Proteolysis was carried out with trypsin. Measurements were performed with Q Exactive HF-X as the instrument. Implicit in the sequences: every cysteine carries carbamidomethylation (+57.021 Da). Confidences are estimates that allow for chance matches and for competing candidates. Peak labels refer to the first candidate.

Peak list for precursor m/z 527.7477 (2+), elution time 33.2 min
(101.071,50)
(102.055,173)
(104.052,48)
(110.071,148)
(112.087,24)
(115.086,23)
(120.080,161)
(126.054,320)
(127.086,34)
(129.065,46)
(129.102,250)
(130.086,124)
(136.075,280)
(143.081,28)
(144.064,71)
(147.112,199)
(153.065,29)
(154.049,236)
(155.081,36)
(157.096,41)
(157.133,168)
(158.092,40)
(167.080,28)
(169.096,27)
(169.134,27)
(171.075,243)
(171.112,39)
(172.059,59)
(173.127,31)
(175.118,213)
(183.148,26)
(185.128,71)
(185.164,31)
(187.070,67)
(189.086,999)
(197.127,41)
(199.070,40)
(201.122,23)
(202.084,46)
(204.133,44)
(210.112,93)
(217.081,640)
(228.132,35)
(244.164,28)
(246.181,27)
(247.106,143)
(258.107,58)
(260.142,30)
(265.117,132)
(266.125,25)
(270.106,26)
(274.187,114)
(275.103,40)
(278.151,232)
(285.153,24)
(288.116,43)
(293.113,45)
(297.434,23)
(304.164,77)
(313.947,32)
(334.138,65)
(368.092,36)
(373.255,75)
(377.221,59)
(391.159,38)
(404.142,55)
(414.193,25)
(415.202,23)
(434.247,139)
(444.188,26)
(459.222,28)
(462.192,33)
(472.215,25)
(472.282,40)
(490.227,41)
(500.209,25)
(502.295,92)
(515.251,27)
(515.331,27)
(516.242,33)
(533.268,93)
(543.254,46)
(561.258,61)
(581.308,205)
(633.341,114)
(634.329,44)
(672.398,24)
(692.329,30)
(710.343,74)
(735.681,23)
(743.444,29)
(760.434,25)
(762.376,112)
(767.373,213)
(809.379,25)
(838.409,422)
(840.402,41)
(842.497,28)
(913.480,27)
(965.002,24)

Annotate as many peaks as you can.
147.112 (y(1)) | 278.151 (y(2)) | 377.221 (y(3)) | 581.308 (y(5)) | 710.343 (y(6)) | 767.373 (y(7)) | 838.409 (y(8)) | 217.081 (b(2)) | 288.116 (b(3)) | 129.102 (y(1)-H2O) | 130.086 (y(1)-NH3) | 260.142 (y(2)-H2O) | 199.070 (b(2)-H2O) | 270.106 (b(3)-H2O) | 189.086 (a(2)) | 101.071 (AG-CO internal) | 129.065 (AG internal) | 157.096 (GV internal) | 187.070 (GE internal) | 258.107 (EAG internal) | 304.164 (FGV internal) | 334.138 (GEF internal) | 391.159 (GEFG internal) | 102.055 (immonium E) | 104.052 (immonium M) | 120.080 (immonium F)

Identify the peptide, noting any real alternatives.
{"SEAGEFGVMK": "99%"}

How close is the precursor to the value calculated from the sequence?
The deviation from the calculated m/z of 527.7473 is +0.7 ppm.